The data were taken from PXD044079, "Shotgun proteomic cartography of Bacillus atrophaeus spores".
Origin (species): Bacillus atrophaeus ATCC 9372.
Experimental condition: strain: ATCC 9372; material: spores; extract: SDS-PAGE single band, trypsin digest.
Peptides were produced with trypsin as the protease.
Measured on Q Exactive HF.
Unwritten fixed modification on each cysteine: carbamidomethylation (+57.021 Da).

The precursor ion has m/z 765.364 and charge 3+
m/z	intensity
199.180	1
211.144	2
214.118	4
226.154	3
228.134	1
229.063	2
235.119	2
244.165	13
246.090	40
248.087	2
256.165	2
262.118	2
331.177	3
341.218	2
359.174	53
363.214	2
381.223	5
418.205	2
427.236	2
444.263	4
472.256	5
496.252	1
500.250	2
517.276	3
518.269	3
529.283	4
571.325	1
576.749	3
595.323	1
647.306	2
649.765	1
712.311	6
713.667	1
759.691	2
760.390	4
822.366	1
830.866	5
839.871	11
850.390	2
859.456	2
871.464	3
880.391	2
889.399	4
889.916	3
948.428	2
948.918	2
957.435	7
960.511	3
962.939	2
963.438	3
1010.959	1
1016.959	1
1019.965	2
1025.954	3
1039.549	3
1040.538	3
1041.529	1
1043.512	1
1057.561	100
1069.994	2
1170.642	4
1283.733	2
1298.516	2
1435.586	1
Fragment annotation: [(226.154, "y(2)-H2O"), (244.165, "y(2)"), (256.165, "b(3)"), (363.214, "y(3)-H2O"), (381.223, "y(3)"), (427.236, "y(7)-H2O++"), (496.252, "y(4)"), (500.250, "b(5)-NH3"), (517.276, "b(5)"), (595.323, "y(5)"), (759.691, "parent-NH3+++"), (830.866, "y(16)-H2O++"), (839.871, "y(16)++"), (871.464, "y(7)"), (880.391, "y(17)-H2O++"), (889.399, "y(17)++"), (962.939, "y(18)++"), (963.438, "y(18)++ 13C"), (1010.959, "y(19)-H2O++"), (1016.959, "b(20)-H2O++"), (1019.965, "y(19)++"), (1025.954, "b(20)++"), (1043.512, "y(9)")]
Candidates:
* GVVNFVPGSGAEVGDYLVDHPK, carrying a calcium ion in place of two protons (+37.947 Da) at an undetermined site	low